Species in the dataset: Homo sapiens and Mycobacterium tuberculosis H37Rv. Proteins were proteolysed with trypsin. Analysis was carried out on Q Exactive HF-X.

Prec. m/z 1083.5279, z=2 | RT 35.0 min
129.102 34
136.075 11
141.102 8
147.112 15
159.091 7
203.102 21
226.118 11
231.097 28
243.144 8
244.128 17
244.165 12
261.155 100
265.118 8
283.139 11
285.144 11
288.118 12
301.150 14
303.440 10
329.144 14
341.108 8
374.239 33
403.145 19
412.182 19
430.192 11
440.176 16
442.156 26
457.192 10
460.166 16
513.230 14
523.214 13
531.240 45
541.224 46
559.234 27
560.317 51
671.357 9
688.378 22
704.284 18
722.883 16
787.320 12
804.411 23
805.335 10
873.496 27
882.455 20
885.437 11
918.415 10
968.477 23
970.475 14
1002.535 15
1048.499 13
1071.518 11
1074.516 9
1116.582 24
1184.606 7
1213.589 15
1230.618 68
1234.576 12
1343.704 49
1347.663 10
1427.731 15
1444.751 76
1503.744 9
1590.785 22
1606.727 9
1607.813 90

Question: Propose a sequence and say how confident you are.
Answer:
1) TEGDGVYTLNNEK(+57.02)QWINK (good)

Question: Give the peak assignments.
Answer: y1-H2O at 129.102; Y immonium at 136.075; y1 at 147.112; W immonium at 159.091; a2 at 203.102; b2 at 231.097; y2-H2O at 243.144; y2-NH3 at 244.128; y2 at 261.155; internal-YT at 265.118; b3 at 288.118; internal-GDGV at 329.144; y3 at 374.239; b4 at 403.145; b5-H2O at 442.156; b5 at 460.166; a6 at 531.240; b6-H2O at 541.224; b6 at 559.234; y4 at 560.317; y5 at 688.378; b7-H2O at 704.284; y11^2 at 722.883; y12^2 at 804.411; b8-H2O at 805.335; y6 at 873.496; y14^2 at 882.455; b9-H2O at 918.415; y16^2 at 968.477; y7 at 1002.535; precursor-H2O^2 at 1074.516; y8 at 1116.582; y9-NH3 at 1213.589; y9 at 1230.618; y10 at 1343.704; y11-NH3 at 1427.731; y11 at 1444.751; y12-NH3 at 1590.785; b14 at 1606.727; y12 at 1607.813

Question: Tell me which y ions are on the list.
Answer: y1, y2, y3, y4, y5, y6, y7, y8, y9, y10, y11, y12, y14 and y16.

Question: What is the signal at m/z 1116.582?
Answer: The annotation at m/z 1116.582 is y8, which stands for the last 8 residues (NEKQWINK), charge 1+.

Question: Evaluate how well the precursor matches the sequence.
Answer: The expected m/z is 1083.5267, making the error +1.1 ppm.